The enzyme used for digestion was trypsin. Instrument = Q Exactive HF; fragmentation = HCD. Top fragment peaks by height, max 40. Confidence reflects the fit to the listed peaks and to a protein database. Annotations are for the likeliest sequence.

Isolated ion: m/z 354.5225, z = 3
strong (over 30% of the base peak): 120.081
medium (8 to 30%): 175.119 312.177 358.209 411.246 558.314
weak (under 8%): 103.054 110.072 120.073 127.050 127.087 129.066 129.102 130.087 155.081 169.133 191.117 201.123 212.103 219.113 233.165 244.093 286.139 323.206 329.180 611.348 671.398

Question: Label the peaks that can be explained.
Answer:
H immonium 110.072
F immonium 120.081
int(AG) 129.066
y1 175.119
a2 191.117
b2 219.113
int(AGD) 244.093
int(GDL) 286.139
y2 312.177
y3 411.246
y4 558.314
y5 671.398

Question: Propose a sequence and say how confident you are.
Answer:
* FAGDLFVHR [0.99]

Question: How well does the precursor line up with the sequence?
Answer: Calc. m/z 354.5224, error +0.2 ppm.

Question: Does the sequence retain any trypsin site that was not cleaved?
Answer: No missed cleavages.

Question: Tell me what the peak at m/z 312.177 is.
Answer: The ion y2 gives the peak at m/z 312.177; it corresponds to the last 2 residues (HR), charge 1+.

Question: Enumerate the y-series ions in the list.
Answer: y1, y2, y3, y4 and y5.